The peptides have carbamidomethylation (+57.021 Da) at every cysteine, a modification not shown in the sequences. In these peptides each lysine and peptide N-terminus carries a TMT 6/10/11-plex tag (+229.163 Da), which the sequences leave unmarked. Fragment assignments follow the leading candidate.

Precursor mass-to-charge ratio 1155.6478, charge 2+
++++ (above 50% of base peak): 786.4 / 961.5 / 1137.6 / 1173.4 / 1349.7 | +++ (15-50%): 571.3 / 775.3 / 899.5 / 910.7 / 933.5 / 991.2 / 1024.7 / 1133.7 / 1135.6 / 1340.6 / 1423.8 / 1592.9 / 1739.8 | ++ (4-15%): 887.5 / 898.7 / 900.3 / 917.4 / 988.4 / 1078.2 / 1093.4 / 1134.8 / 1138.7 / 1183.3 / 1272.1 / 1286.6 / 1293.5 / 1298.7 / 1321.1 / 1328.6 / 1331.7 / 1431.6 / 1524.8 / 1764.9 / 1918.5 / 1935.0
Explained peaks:
ion	m/z
y(5)+	786.4
y(6)+ +T	887.5
y(7)+ +H	1024.7
y(8)+ +L	1137.6
y(10)+ +PD	1349.7
y(12)+ +GW	1592.9
y(13)+ +F	1739.8
b(3)+ +VLE	571.3
b(5)+ +FG	775.3
b(6)+ +W	961.5
b(8)+ +PD	1173.4
b(9)+ +L	1286.6
b(10)+ +H	1423.8
b(11)+ +T	1524.8
b(15)+	1935.0
y(10)-H2O+	1331.7
a(6)+	933.5
y(8)+ M+1	1138.7
Matches:
* VLEFGWPDLHTPALEK [99%]
Modifications: only the fixed ones
Formula: C104[13C]8H170N22[15N]2O28
Calculated mass: 2309.2825 Da
Mass error: -0.6 ppm
Protein match: Tensin-1 (TNS1, Q9HBL0)
Neutral mass: 2309.281 Da
Stretches of unproven order: V1-E3, P7-D8, P12-E15

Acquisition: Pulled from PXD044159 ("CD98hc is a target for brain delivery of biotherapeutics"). Source organism: Homo sapiens. The digest was prepared with trypsin. The measurements used Orbitrap Fusion as the mass spectrometer and CID for fragmentation. Fragment tolerance: 0.5 m/z.